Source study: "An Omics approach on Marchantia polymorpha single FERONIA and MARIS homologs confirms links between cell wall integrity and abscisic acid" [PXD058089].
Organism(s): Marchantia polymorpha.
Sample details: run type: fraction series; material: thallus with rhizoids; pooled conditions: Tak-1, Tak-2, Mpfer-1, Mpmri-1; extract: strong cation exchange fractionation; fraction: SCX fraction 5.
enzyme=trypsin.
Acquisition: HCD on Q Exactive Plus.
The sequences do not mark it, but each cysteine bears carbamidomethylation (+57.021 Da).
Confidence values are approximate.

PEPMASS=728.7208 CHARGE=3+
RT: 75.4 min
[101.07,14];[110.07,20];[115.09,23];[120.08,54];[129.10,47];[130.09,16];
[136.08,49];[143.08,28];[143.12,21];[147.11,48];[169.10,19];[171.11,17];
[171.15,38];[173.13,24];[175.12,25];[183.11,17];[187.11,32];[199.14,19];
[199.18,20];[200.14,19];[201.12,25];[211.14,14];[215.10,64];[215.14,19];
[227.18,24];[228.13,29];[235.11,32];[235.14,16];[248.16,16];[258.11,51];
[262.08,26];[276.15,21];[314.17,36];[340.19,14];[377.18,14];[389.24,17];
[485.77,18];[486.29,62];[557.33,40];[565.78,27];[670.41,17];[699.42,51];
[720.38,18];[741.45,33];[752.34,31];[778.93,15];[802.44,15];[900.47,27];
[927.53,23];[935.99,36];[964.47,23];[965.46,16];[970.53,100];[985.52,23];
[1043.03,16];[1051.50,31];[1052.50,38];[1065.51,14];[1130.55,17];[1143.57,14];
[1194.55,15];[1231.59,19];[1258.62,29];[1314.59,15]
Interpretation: VDVANEDITGKDSVAIAPLEK
Est. probability: 0.99
Molecular formula: C94H158N24O35
Theoretical neutral mass: 2183.1321 Da
Precursor error: +3.9 ppm
Share of listed intensity explained: 32%
Bond coverage: 12 of 20
Source protein: C2H2-type domain-containing protein (AXG93_2294s1380, A0A176WEI8)
Taxon: Marchantia polymorpha
Precursor neutral mass: 2183.141 Da
Peaks accounted for:
[101.07,14] (?);[110.07,20] (?);[115.09,23] (?);[120.08,54] (?);[129.10,47] (y1-H2O);[130.09,16] (y1-NH3);
[136.08,49] (?);[143.08,28] (?);[143.12,21] (?);[147.11,48] (y1);[169.10,19] (?);[171.11,17] (?);
[171.15,38] (?);[173.13,24] (?);[175.12,25] (?);[183.11,17] (?);[187.11,32] (a2);[199.14,19] (?);
[199.18,20] (?);[200.14,19] (?);[201.12,25] (?);[211.14,14] (?);[215.10,64] (b2);[215.14,19] (?);
[227.18,24] (?);[228.13,29] (?);[235.11,32] (?);[235.14,16] (?);[248.16,16] (?);[258.11,51] (?);
[262.08,26] (?);[276.15,21] (y2);[314.17,36] (b3);[340.19,14] (PLE internal);[377.18,14] (?);[389.24,17] (y3);
[485.77,18] (?);[486.29,62] (y4);[557.33,40] (y5);[565.78,27] (?);[670.41,17] (y6);[699.42,51] (?);
[720.38,18] (?);[741.45,33] (y7);[752.34,31] (?);[778.93,15] (y15++);[802.44,15] (?);[900.47,27] (y17++);
[927.53,23] (?);[935.99,36] (y18++);[964.47,23] (?);[965.46,16] (?);[970.53,100] (?);[985.52,23] (y19++);
[1043.03,16] (y20++);[1051.50,31] (?);[1052.50,38] (?);[1065.51,14] (?);[1130.55,17] (?);[1143.57,14] (?);
[1194.55,15] (?);[1231.59,19] (?);[1258.62,29] (?);[1314.59,15] (?)